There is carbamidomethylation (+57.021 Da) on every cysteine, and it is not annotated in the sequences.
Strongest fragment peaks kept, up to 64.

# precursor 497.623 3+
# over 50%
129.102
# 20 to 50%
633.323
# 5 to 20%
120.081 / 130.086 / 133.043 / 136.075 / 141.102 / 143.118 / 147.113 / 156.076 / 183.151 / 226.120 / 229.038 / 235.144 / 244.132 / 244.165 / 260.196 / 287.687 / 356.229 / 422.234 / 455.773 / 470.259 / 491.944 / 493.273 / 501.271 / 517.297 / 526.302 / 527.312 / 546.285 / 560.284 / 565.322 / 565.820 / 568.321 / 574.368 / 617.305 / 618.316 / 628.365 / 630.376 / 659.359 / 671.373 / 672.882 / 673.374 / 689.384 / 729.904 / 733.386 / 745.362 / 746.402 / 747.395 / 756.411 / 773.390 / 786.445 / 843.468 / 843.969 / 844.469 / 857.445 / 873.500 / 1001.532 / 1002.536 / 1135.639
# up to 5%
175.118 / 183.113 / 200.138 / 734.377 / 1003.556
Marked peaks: 147.113 [y1]; 260.196 [y2]; 517.297 [y4]; 630.376 [y5]; 873.500 [y7]; 1135.639 [y9]; 568.321 [y9++]; 356.229 [b3]; 733.386 [b6]; 672.882 [b11++]; 129.102 [y1-H2O]; 130.086 [y1-NH3]; 673.374 [y11-NH3++]; 120.081 [b2-H2O++]; 843.468 [b7-H2O]; 422.234 [b7-H2O++]; 491.944 [prec-NH3+++]; 136.075 [immonium Y]
Top hit: KQVYVDKLQELK, 99%
Backbone bonds with an ion: 7 of 11 | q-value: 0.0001 | Protein: Heat shock 70 kDa protein 4L (HSPA4L, O95757) | Location: 671-682 | Protein's organism: Homo sapiens | Neutral mass: 1489.847 Da
Looks chimeric with: KGIDLTQVKGTGPDGRITK (4+, m/z 496.78): 574.368 [y5]; 628.365 [b6]; 786.445 [y7]; 1001.532 [y10]

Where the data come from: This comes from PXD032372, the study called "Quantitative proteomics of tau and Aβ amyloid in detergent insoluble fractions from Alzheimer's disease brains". Source species: Homo sapiens. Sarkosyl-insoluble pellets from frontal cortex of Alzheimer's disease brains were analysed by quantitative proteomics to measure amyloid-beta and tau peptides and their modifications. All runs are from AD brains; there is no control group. Sample conditions: material: frontal cortex; clinical group: Alzheimer's disease. Peptides were produced with Lys-N as the protease. These are HCD spectra acquired on Orbitrap Eclipse.